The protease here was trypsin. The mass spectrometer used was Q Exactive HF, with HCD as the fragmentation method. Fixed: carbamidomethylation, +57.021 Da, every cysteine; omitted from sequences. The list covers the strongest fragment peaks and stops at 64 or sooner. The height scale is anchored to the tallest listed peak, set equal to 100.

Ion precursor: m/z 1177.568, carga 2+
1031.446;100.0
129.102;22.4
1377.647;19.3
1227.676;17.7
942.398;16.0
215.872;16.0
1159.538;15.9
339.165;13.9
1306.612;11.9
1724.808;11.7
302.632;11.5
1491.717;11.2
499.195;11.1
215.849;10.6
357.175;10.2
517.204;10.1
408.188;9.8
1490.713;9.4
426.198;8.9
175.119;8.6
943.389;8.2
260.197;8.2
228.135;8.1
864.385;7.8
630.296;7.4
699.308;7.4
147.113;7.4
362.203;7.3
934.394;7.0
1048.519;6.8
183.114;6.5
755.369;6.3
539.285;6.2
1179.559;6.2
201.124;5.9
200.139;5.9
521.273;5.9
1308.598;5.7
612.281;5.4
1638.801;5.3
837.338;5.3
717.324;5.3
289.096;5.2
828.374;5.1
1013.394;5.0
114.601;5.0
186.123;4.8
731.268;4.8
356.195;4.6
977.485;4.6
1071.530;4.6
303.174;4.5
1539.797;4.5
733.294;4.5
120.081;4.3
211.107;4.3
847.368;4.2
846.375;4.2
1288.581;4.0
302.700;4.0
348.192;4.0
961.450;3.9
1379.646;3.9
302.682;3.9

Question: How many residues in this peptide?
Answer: It has 21 residues.

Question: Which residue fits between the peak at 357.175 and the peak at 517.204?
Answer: A difference of 160.029 is observed; it matches cysteine (C) with carbamidomethylation, residue mass 160.031.

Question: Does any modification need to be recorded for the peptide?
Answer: Yes, it has deamidation on Q1.

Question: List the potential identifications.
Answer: Q[+0.9840]VQCISFIAFKPPGCEESGKA (good)

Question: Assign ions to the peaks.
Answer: 120.081 is immonium F, 186.123 is internal-GK, 200.139 is y2-H2O, 201.124 is a2, 211.107 is b2-H2O, 228.135 is internal-VQ, 289.096 is internal-QC, 339.165 is b3-H2O, 348.192 is internal-ISF, 357.175 is b3, 362.203 is y4, 499.195 is b4-H2O, 517.204 is b4, 612.281 is b5-H2O, 630.296 is b5, 699.308 is b6-H2O, 717.324 is b6, 837.338 is y8, 846.375 is b7-H2O, 847.368 is b7-NH3, 864.385 is b7, 934.394 is y9, 977.485 is b8, 1031.446 is y10, 1048.519 is b9, 1159.538 is y11, 1288.581 is y12-H2O, 1306.612 is y12, 1377.647 is y13, 1490.713 is y14, 1491.717 is y14 isotope, 1724.808 is y16

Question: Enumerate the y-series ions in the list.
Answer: y4, y8, y9, y10, y11, y12, y13, y14 and y16.

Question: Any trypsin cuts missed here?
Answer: 1, C-terminal to K20.

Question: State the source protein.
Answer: Ribulose bisphosphate carboxylase small subunit, chloroplastic (LOC100840557, I1IIT7), residues 155 to 175; number of other genes with the same peptide: 3.